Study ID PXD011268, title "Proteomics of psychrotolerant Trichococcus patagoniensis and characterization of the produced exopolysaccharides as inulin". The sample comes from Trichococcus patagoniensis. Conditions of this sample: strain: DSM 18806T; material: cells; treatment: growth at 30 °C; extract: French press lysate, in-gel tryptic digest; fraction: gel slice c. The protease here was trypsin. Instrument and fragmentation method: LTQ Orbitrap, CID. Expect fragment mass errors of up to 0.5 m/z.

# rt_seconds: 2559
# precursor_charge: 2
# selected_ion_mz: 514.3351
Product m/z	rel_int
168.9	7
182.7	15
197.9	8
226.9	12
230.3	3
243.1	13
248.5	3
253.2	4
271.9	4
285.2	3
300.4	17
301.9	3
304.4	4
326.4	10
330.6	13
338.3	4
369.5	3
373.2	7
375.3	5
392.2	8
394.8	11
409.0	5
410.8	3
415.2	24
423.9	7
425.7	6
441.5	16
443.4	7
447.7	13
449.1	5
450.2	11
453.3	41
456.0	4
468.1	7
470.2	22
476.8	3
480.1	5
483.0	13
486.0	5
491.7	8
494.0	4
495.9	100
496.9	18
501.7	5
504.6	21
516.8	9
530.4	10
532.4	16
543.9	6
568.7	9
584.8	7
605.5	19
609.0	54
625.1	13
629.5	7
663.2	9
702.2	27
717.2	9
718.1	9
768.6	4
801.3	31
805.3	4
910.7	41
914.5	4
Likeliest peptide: IIVPTMLLK
Assignment confidence: 99%
PTMs: none | Molecular formula: C49H90N10O11S | Precursor mass error: +4.4 ppm | Intensity explained: 16% | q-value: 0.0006 | Protein match: Ketoacyl reductase (C8U37_11440, A0A2T5IHJ4) | Protein positions: 219-227 | Residues the ladder does not order: T5-M6, L8-K9
Peak identities: y7 801.3 | y6 702.2 | y5 605.5 | y2-NH3 243.1 | b2 226.9 | b3 326.4 | y3 373.2 | b7 768.6 | y8 914.5